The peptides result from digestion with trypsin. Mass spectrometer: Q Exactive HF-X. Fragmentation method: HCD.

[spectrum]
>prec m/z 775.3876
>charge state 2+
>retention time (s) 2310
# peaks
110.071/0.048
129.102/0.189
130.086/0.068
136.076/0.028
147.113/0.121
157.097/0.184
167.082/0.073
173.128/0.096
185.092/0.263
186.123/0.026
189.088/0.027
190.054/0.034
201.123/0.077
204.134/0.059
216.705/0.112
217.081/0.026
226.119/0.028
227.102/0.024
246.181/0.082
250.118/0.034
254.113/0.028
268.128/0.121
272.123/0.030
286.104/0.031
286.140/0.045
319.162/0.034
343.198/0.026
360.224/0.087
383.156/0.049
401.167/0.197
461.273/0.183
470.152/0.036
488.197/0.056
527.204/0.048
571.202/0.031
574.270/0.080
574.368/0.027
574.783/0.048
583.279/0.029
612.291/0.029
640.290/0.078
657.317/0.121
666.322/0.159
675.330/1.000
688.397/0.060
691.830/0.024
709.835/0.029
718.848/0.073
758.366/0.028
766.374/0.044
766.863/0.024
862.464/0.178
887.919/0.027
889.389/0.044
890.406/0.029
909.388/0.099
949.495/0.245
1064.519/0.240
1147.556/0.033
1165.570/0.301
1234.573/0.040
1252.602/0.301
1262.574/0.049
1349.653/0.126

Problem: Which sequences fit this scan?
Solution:
#1 LSPSTDSSSNLTNVK: 99%

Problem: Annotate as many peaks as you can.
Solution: y1 = 147.113, y2 = 246.181, y3 = 360.224, y4 = 461.273, y6 = 688.397, y8 = 862.464, y9 = 949.495, y10 = 1064.519, y11 = 1165.570, y12 = 1252.602, y13 = 1349.653, y13 2+ = 675.330, y14 2+ = 718.848, b2 = 201.123, y1-H2O = 129.102, y1-NH3 = 130.086, y3-NH3 = 343.198, y11-H2O = 1147.556, y13-H2O 2+ = 666.322, y14-H2O 2+ = 709.835, a2 = 173.128, internal SP-CO = 157.097, internal SP-H2O = 167.082, internal SP = 185.092, internal ST = 189.088, internal TD = 217.081, internal SPS-H2O = 254.113, internal PST-H2O = 268.128, internal SPS = 272.123, internal PST = 286.140, internal PSTD = 401.167, internal PSTDS = 488.197

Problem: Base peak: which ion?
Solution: Assignment for m/z 675.330: y13 2+, i.e. the last 13 residues (PSTDSSSNLTNVK), charge 2+.

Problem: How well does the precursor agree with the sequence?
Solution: The expected m/z is 775.3888, making the error -1.6 ppm.

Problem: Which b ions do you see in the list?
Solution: b2.